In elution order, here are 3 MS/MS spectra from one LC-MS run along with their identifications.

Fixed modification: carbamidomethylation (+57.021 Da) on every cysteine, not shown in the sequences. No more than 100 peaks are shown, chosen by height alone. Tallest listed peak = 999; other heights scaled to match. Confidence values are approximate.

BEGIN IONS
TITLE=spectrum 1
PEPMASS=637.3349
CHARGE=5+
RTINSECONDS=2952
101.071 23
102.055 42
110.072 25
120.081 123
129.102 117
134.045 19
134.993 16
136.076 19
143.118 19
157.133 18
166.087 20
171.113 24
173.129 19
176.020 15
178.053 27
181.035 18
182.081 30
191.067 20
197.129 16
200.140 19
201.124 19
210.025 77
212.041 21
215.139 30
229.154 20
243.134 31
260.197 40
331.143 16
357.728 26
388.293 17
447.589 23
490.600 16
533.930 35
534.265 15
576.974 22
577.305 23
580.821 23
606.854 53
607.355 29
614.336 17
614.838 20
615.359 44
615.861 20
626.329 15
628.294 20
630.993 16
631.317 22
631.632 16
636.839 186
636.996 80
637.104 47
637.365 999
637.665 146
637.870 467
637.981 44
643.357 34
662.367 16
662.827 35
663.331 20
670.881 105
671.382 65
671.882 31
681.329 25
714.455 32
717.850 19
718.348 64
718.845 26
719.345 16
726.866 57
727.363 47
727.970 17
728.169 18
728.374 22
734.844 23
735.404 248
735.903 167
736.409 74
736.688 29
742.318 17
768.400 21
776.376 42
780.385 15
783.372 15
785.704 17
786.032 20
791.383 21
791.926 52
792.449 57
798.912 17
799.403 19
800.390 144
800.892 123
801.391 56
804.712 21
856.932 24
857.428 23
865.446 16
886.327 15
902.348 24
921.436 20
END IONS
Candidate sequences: {"IEAKKKDQVTAQEIFQDNHEDGPTAKKL with an M+1 precursor": "99%"}
Species: Homo sapiens
Fragment matches: 101.071 [Imm-Q], 102.055 [Imm-E], 110.072 [Imm-H], 120.081 [Imm-F], 173.129 [int. VT-CO], 200.140 [int. AK], 201.124 [int. VT], 215.139 [a2], 243.134 [b2], 260.197 [y2], 357.728 [y7²⁺], 388.293 [y3], 447.589 [b12³⁺], 490.600 [b13³⁺], 533.930 [y14³⁺], 534.265 [y14³⁺ 13C], 606.854 [b11²⁺], 607.355 [b11²⁺ 13C], 662.367 [b12-NH3²⁺], 662.827 [y12²⁺], 663.331 [y12²⁺ 13C], 670.881 [b12²⁺], 671.382 [b12²⁺ 13C], 671.882 [b12²⁺ 13C2], 714.455 [y7], 717.850 [y13-H2O²⁺], 718.348 [y13-NH3²⁺], 718.845 [y13-NH3²⁺ 13C], 719.345 [y13-NH3²⁺ 13C2], 726.866 [y13²⁺], 727.363 [y13²⁺ 13C], 735.404 [b13²⁺], 735.903 [b13²⁺ 13C], 736.409 [b13²⁺ 13C2], 791.383 [y14-H2O²⁺], 800.390 [y14²⁺], 800.892 [y14²⁺ 13C], 801.391 [y14²⁺ 13C2], 856.932 [y15²⁺], 857.428 [y15²⁺ 13C]

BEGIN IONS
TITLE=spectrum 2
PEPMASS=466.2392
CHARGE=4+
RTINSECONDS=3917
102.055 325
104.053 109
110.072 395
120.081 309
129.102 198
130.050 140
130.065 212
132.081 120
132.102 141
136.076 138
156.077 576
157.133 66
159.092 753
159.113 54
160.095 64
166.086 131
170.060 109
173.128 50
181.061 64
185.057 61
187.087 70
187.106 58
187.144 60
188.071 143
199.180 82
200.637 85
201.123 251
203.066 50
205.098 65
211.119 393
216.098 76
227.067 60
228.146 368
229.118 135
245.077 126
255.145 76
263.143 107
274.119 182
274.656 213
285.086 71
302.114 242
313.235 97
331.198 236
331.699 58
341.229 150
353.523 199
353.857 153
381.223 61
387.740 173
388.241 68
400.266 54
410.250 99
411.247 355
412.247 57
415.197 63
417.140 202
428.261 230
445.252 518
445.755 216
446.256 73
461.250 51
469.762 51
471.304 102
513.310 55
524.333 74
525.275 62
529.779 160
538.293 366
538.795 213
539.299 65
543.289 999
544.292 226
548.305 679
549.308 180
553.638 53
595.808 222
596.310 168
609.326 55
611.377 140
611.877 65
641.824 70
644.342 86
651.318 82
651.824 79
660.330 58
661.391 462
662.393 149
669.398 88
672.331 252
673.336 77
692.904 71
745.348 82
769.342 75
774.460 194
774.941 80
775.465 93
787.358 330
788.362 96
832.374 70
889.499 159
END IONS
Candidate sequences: {"ARISDEDWDIIHRVH": "99%"}
Species: Homo sapiens
Fragment matches: 102.055 [Imm-E], 110.072 [Imm-H], 156.077 [y1], 159.092 [Imm-W], 160.095 [Imm-W 13C], 173.128 [int. IS-CO], 185.057 [int. SD-H2O], 201.123 [int. IS], 203.066 [int. SD], 211.119 [b2-NH3], 227.067 [int. DE-H2O], 228.146 [b2], 229.118 [int. DI], 245.077 [int. DE], 255.145 [y2], 263.143 [b5-H2O²⁺], 274.119 [int. DW-CO], 274.656 [y4²⁺], 302.114 [int. DW], 313.235 [a3], 331.198 [y5²⁺], 331.699 [y5²⁺ 13C], 341.229 [b3], 387.740 [y6²⁺], 388.241 [y6²⁺ 13C], 400.266 [a4], 410.250 [b4-H2O], 411.247 [y3], 412.247 [y3 13C], 415.197 [int. WDI], 417.140 [int. DWD], 428.261 [b4], 445.252 [y7²⁺], 445.755 [y7²⁺ 13C], 446.256 [y7²⁺ 13C2], 525.275 [b5-H2O], 529.779 [y8-NH3²⁺], 538.293 [y8²⁺], 538.795 [y8²⁺ 13C], 539.299 [y8²⁺ 13C2], 543.289 [b5], 544.292 [b5 13C], 548.305 [y4], 549.308 [y4 13C], 595.808 [y9²⁺], 596.310 [y9²⁺ 13C], 651.318 [y10-H2O²⁺], 651.824 [y10-H2O²⁺ 13C], 660.330 [y10²⁺], 661.391 [y5], 662.393 [y5 13C], 672.331 [b6], 673.336 [b6 13C], 769.342 [b7-H2O], 787.358 [b7], 788.362 [b7 13C], 889.499 [y7]

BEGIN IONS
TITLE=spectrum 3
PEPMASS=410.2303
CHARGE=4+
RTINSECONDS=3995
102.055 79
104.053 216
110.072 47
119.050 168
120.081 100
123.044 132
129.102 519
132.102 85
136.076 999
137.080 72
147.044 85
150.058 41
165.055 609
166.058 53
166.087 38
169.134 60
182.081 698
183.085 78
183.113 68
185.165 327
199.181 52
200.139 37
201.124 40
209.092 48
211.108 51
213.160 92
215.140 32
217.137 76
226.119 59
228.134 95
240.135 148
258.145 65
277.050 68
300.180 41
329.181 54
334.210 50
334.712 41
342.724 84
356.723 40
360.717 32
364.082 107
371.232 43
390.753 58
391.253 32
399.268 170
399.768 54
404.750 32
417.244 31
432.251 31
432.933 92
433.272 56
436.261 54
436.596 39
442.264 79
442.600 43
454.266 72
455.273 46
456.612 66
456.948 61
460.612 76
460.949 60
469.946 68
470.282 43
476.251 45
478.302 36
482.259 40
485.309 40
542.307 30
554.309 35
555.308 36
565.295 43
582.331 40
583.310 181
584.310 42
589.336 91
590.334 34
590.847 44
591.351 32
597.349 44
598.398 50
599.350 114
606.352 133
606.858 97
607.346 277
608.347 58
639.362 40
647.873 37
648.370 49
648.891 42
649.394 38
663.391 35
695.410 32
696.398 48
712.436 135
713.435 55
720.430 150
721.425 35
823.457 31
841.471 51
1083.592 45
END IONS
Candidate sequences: {"LNKKDLLEEKIMY with an M+1 precursor": "99%"}
Fragment matches: 102.055 [Imm-E], 104.053 [Imm-M], 136.076 [Imm-Y], 137.080 [Imm-Y 13C], 182.081 [y1], 183.085 [y1 13C], 200.139 [a2], 211.108 [b2-NH3], 228.134 [b2], 300.180 [b5²⁺], 356.723 [b6²⁺], 371.232 [int. EKI], 404.750 [b7-NH3²⁺], 442.264 [b11³⁺], 442.600 [b11³⁺ 13C], 485.309 [int. KKDL], 542.307 [b9²⁺], 554.309 [y4], 555.308 [y4 13C], 582.331 [b5-NH3], 597.349 [b10-H2O²⁺], 599.350 [b5], 606.352 [b10²⁺], 606.858 [b10²⁺ 13C], 695.410 [b6-NH3], 712.436 [b6], 713.435 [b6 13C], 1083.592 [b9]

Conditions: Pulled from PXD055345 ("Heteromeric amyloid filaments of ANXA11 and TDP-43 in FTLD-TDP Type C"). Sample: Homo sapiens. Experimental condition: material: prefrontal cortex, sarkosyl-insoluble filament extract; clinical group: FTLD-TDP type C; extract: sarkosyl-insoluble, chymotrypsin digest; fraction: 3. The proteins were cleaved with chymotrypsin. MS/MS on Q Exactive Plus, fragmentation by HCD.